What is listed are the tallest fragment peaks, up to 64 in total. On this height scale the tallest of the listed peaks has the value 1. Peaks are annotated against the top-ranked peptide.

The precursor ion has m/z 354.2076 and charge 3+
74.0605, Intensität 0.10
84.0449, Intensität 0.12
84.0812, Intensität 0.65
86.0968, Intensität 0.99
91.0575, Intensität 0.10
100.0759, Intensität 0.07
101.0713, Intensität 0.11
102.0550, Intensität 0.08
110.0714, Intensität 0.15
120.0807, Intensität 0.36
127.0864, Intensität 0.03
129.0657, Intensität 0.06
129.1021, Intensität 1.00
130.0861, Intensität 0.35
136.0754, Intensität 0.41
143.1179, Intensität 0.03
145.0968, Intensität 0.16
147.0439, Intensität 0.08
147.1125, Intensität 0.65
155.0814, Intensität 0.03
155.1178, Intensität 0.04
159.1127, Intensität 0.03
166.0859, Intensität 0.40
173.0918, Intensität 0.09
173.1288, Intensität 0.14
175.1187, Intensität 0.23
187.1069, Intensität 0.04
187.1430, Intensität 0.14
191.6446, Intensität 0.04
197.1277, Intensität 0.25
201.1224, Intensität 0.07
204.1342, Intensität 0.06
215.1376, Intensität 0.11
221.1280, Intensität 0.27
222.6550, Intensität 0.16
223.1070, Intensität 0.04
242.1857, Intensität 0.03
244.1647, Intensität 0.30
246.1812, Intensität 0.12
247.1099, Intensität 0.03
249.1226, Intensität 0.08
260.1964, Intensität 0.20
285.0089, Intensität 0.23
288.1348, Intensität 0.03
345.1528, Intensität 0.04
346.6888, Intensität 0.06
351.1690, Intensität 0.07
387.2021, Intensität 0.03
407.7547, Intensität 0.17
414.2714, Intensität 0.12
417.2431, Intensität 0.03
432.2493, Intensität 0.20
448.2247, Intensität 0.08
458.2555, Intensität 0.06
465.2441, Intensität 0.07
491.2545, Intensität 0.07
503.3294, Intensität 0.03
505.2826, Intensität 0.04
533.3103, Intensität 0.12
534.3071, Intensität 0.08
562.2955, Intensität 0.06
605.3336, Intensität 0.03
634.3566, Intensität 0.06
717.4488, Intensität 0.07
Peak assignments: 74.0605 y1++, 84.0449 imm E-H2O, 84.0812 imm K-NH3, 86.0968 imm L/I, 102.0550 imm E, 129.1021 y1-H2O+, 130.0861 y1-NH3+, 147.1125 y1+, 242.1857 y2-H2O+, 247.1099 b2+, 260.1964 y2+, 407.7547 y7++, 717.4488 y6+
Rank 1: VM[Oxidation]PSKIEIK (confidence 99%)
Modified residues: oxidation on M2
Chemical formula: C47H85N11O14S
Precursor mass error: +1.1 ppm
Matched intensity: 44%
Cleavages seen: 4 of 8
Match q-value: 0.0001
Measured neutral mass: 1059.601 Da
Residues the ladder does not order: V1-M2, S4-E7

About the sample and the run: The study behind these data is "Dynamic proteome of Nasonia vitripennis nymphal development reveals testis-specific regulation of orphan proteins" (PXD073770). Taxon: Nasonia vitripennis. Digestion of the proteins employed trypsin. Mass spectrometer used: Q Exactive HF.